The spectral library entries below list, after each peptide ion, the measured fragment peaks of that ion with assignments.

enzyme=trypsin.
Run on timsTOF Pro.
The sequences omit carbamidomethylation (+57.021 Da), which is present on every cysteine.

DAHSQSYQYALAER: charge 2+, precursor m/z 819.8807
306.1215   1.5 <b3-H2O>
324.1306   8.1 <b3>
375.1991   4.2 <y3>
411.1601   3.0 <b4>
459.6913   1.1
500.7578   1.1
511.2228   3.6 <a5>
521.2182   1.3
539.2229   3.3 <b5>
542.2236   1.1 <internal-SYQY>
559.3171   3.9 <y5>
567.7488   1.4
590.7652   1.0
604.2565   1.3
608.2411   1.9 <b6-H2O>
612.2051   1.0
619.3325   1.0
626.2518   5.2 <b6>
628.6373   1.1
642.2827   1.1
699.2634   1.1
722.3833   2.8 <y6>
726.8450   19.4 <y12^2>
762.3591   2.7 <y13^2>
767.3510   1.7
771.2895   1.9
791.3781   1.1
802.3638   4.1
810.8371   1.0
810.9052   3.1
812.3403   1.0
815.3912   1.0
850.4443   4.2 <y7>
850.5017   1.3
852.4413   1.4
917.3726   2.4 <b8>
956.5236   1.2
1013.5014   6.0 <y8>
1100.5345   5.6 <y9>
1152.4691   1.5
1228.5966   11.0 <y10>
1298.5865   1.2 <y11-NH3>
1315.6294   12.5 <y11>
1317.6635   1.7
1434.6787   6.4 <y12-H2O>
1452.6862   41.4 <y12>
1524.7228   5.0
1620.7378   18.9
1638.7506   100.0 <parent>
1639.9258   2.3
How sure: confident